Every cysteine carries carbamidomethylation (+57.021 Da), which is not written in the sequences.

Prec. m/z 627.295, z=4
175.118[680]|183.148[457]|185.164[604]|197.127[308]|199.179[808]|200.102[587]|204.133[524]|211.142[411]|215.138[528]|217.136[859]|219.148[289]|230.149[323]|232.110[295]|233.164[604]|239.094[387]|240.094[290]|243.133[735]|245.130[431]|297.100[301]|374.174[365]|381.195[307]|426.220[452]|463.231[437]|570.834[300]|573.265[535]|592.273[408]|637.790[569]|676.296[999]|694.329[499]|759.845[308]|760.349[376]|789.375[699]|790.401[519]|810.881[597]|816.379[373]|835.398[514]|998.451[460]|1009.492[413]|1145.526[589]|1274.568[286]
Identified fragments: y2 (204.13), internal-MLE (374.17), y4 (463.23), y9²⁺ (573.27), y5 (592.27), y10²⁺ (637.79), b6 (676.30), y11²⁺ (694.33), y12²⁺ (759.85), y12²⁺ 13C (760.35), b7 (789.38), y7 (835.40), y8 (998.45), y9 (1145.53), y10 (1274.57)
Likeliest peptide: GMTKEEIAQMLEFYDKEMQGK
Conf.: very strong
Modifications: none
Calculated mass: 2505.1590 Da
Share of listed intensity explained: 39%
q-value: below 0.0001
Source protein: Putative octaheme cytochrome c (NITMOv2_1281, A0A0K2GA08)
Residues: 450-470
Species: Nitrospira moscoviensis
Stretches of unproven order: G1-E6, A8-Q9, D15-K16, M18-Q19, G20-K21

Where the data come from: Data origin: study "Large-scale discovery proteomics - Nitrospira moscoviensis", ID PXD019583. The sample was sourced from Nitrospira moscoviensis. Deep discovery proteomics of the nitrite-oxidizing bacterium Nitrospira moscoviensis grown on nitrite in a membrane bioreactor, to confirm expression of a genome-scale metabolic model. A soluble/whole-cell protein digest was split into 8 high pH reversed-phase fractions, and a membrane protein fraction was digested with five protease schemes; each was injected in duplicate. Recorded for this sample: run type: fraction series; strain: M-1; genome: NZ_CP011801.1; material: cells; medium: NOB mineral salts medium with nitrite; setting: membrane bioreactor, steady state; extract: soluble protein fraction, high pH reversed-phase fractionated; fraction: high pH fraction 6. Proteins were cut into peptides with trypsin. Data acquired on Q Exactive.